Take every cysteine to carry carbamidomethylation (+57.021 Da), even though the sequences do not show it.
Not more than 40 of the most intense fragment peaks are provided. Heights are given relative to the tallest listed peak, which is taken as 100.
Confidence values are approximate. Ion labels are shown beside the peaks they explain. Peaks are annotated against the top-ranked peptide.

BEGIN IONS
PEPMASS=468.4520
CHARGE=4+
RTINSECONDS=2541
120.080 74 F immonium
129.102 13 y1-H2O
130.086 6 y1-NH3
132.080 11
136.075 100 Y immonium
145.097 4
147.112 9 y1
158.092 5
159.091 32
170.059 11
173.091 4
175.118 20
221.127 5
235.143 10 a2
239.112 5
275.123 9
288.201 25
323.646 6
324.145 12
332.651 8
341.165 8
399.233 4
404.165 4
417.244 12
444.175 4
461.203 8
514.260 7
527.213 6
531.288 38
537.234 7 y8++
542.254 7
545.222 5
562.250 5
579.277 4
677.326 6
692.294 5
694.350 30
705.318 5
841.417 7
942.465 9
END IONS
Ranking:
#1 YVGSFEDPYHTHCMK (prob. 0.55)
Measured neutral mass: 1869.779 Da

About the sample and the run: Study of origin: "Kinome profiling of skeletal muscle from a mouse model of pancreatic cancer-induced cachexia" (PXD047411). Organism(s): Mus musculus. The proteins were cleaved with trypsin. Instrument: Q Exactive HF; fragmentation: HCD.